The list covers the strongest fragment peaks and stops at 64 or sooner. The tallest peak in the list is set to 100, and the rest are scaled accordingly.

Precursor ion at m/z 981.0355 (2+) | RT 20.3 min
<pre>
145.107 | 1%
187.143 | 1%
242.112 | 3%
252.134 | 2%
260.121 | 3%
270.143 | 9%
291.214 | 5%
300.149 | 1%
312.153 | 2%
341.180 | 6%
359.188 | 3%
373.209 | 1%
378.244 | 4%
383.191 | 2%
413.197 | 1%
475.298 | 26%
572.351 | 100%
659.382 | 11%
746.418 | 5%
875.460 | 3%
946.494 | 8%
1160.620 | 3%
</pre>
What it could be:
1. VSTAIDTITLAESSPPSK[iTRAQ4plex] (high, 99%)
Matched intensity: 95%
Bond coverage: 10 of 17
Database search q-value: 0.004
From protein: glucan endo-1,3-beta-D-glucosidase (COLO4_21320, A0A1R3IU39)
Residues: 135-152
Organism: Corchorus olitorius
Measured neutral mass: 1960.056 Da
Order not shown by the fragments: V1-A4, I5-I8, T9-L10
Annotation: 145.107 is tag ion, 242.112 is STA-H2O internal, 260.121 is STA internal, 270.143 is b3-H2O, 291.214 is y1, 341.180 is b4-H2O, 359.188 is b4, 373.209 is STAI internal, 378.244 is y2, 475.298 is y3, 572.351 is y4, 659.382 is y5, 746.418 is y6, 875.460 is y7, 946.494 is y8, 1160.620 is y10

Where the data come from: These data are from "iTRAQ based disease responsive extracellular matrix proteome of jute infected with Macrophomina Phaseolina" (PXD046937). The sample was prepared from Corchorus olitorius. Digestion: trypsin. Spectra from TripleTOF 6600.